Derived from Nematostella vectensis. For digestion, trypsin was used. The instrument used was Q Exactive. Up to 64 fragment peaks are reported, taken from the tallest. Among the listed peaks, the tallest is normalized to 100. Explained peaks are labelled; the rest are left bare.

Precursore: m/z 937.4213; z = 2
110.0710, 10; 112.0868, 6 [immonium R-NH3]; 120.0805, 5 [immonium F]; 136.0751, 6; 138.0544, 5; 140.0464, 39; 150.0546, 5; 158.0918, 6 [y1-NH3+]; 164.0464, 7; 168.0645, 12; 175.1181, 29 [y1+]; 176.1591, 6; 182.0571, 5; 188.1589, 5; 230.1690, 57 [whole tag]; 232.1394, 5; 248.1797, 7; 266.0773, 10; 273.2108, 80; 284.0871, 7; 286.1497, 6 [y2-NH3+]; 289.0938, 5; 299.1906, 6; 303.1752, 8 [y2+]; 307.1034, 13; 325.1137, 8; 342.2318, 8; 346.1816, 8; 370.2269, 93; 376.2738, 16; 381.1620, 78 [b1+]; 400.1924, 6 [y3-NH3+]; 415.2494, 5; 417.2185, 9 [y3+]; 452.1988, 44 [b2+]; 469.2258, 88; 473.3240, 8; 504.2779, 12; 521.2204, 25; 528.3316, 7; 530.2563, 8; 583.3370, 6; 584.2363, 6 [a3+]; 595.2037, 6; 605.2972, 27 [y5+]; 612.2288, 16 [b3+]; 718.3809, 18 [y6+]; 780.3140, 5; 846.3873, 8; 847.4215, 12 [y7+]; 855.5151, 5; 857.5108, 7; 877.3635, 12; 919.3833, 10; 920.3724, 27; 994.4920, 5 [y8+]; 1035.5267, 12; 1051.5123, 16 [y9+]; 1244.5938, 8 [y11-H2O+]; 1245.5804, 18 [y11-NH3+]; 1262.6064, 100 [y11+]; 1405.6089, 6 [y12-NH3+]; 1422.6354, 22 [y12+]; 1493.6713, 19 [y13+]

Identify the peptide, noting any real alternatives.
(+229.16)-C(+47.98)AC(+57.02)PNGFELSTNQR (90%)

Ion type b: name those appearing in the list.
b1, b2 and b3.

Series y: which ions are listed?
y1, y2, y3, y5, y6, y7, y8, y9, y11, y12 and y13.

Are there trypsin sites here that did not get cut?
No, none.